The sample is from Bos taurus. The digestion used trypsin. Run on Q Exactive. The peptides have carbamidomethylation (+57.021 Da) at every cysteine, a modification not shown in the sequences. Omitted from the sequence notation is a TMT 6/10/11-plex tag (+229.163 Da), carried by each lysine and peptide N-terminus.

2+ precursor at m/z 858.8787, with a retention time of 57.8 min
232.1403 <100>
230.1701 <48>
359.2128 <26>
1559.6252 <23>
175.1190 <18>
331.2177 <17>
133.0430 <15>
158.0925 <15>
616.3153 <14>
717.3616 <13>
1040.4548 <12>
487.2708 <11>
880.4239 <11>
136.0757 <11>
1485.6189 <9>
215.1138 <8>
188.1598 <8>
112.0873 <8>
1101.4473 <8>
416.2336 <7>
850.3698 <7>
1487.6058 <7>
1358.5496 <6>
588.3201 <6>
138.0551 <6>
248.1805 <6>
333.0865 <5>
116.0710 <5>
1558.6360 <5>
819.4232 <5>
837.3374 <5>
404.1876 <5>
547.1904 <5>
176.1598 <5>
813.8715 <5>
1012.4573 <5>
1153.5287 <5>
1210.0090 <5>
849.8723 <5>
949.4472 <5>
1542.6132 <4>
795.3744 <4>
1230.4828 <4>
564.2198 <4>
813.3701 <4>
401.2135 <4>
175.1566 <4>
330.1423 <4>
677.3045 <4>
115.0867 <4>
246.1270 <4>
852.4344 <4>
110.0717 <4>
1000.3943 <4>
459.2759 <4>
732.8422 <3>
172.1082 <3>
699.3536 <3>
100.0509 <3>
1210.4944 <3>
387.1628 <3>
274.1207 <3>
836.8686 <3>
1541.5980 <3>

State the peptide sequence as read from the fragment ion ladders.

The precursor ion at m/z 858.8787 carries charge 2+, so its neutral mass is 1715.743 Da.

The y ladder begins at 19.018 (water plus a proton) and is read from the C-terminus:
y1 175.1190: +156.1012 = R
y2 232.1403: +57.0213 = G
y4 404.1876: +172.0473 = possibly D + G
y5 564.2198: +160.0322 = C(+57.02)
y6 677.3045: +113.0847 = L/I
y7 837.3374: +160.0329 = C(+57.02)
y8 1000.3943: +163.0569 = Y
y9 1101.4473: +101.0530 = T
y10 1230.4828: +129.0355 = E
y11 1358.5496: +128.0668 = Q
How far from the last y ion to MH+? 358.20 = E with the terminal +229.16

b ions, from the N-terminus, starting at a proton (1.007):
b1 359.2128: +358.2055 = E with the terminal +229.16
b2 487.2708: +128.0580 = Q
b3 616.3153: +129.0445 = E
b4 717.3616: +101.0463 = T
b5 880.4239: +163.0623 = Y
b6 1040.4548: +160.0309 = C(+57.02)
b7 1153.5287: +113.0739 = L/I
b ion 1485.6189: +332.0902 = a gap (residues unknown)
The whole peptide (MH+ - H2O) lies 213.12 above the last b ion, matching possibly G + R, or N + V

So far the sequence reads EQETYCLC{172.0473}GR, with masses in place of the unread parts. L stands for leucine or isoleucine, which have the same mass.

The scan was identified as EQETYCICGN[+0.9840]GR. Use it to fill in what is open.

GN[+0.9840] weighs 172.048, for the gap of 172.0473.
Calculated mass 1715.745 Da; observed 1715.743 Da.

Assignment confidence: firm, 99%
Peak annotations: {"y1": 175.1190, "y2": 232.1403, "y4": 404.1876, "y5": 564.2198, "y6": 677.3045, "y7": 837.3374, "y8": 1000.3943, "y9": 1101.4473, "y10": 1230.4828, "y11": 1358.5496, "b1": 359.2128, "b2": 487.2708, "b3": 616.3153, "b4": 717.3616, "b5": 880.4239, "b6": 1040.4548, "b7": 1153.5287, "b10": 1485.6189, "y1-NH3": 158.0925, "y2-NH3": 215.1138, "y3-NH3": 330.1423, "y4-NH3": 387.1628, "y5-NH3": 547.1904, "b4-H2O": 699.3536, "a1": 331.2177, "a2": 459.2759, "a3": 588.3201, "a5": 852.4344, "a6": 1012.4573, "p-H2O(2+)": 849.8723, "p-NH3(2+)": 850.3698, "CI-CO internal": 246.1270, "CI internal": 274.1207, "CGN[+0.9840] internal": 333.0865, "R-NH3 immonium": 112.0873, "C(cam) immonium": 133.0430, "Y immonium": 136.0757, "cleaved tag": 230.1701}